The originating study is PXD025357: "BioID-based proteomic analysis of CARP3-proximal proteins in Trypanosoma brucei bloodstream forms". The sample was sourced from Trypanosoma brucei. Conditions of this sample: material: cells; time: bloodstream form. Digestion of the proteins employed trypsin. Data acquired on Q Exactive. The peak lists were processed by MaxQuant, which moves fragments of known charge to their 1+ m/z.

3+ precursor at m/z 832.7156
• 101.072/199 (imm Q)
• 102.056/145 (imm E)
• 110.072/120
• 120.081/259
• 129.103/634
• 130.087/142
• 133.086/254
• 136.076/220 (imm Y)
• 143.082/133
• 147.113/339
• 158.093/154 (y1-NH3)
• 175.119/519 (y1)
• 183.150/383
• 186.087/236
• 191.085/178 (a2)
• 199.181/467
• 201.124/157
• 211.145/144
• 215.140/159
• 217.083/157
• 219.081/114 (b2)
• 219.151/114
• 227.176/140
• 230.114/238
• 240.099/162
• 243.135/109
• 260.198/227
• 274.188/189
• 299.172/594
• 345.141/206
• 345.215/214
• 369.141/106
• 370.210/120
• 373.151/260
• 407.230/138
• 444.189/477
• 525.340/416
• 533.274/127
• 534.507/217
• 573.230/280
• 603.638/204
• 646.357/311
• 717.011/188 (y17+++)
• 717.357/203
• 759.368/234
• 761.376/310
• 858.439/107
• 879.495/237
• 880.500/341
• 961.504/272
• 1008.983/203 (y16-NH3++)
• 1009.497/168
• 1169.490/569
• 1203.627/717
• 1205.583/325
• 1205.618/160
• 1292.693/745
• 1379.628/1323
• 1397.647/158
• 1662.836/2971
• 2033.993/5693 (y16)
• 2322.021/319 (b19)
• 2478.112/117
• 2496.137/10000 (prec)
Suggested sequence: SMEDPETRREEEAYLEQVER
Match confidence: 60%
Runners-up: other, 40%